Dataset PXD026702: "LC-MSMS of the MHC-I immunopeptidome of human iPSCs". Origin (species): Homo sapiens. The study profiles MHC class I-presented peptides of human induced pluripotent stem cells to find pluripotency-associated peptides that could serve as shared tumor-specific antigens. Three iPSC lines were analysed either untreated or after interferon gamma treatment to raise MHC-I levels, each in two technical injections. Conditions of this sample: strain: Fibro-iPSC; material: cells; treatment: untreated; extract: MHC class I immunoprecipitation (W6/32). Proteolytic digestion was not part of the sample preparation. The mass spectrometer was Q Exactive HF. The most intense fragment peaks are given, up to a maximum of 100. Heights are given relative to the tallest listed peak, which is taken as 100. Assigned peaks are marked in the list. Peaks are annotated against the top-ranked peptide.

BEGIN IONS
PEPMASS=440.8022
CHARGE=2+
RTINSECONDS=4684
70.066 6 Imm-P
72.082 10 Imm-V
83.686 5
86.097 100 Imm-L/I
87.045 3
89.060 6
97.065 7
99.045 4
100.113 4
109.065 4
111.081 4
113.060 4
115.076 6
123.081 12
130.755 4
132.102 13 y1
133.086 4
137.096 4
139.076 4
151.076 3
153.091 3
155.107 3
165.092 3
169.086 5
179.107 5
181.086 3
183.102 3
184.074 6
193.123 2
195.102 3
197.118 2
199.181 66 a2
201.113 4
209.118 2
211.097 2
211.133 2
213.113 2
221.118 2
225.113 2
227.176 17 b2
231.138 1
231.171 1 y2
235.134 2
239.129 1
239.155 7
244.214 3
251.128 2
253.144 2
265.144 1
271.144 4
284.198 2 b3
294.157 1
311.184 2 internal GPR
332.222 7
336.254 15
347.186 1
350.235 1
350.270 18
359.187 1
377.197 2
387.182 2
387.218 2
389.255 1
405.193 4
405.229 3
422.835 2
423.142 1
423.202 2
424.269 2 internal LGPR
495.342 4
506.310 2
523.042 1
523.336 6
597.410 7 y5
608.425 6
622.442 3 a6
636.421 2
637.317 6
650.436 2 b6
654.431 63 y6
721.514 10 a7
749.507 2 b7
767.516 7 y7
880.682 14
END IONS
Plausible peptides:
- LLGPRLVL (prob. 0.98)
PTMs: none
Formula: C42H77N11O9
Precursor error: -0.8 ppm
Bond coverage: 5 of 7
Species: Homo sapiens
Residues the ladder does not order: P4-L6